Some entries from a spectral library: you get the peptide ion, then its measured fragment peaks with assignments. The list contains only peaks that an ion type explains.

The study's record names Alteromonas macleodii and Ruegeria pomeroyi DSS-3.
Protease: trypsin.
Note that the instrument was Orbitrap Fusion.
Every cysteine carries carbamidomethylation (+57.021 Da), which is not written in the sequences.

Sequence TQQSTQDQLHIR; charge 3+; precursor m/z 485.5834
<peaks>
158.093(15%) (y1-NH3)
175.119(100%) (y1)
212.103(19%) (b2-H2O)
213.087(8%) (b2-NH3)
230.113(68%) (b2)
288.203(55%) (y2)
325.195(9%) (y5-NH3(2+))
425.262(58%) (y3)
446.241(20%) (y7-H2O(2+))
538.345(37%) (y4)
549.291(21%) (y9(2+))
604.313(24%) (y10-H2O(2+))
604.808(26%) (y10-NH3(2+))
666.407(45%) (y5)
781.431(45%) (y6)
892.461(9%) (y7-NH3)
909.492(22%) (y7)
1010.539(18%) (y8)
1097.570(15%) (y9)
</peaks>
Confidence: 99%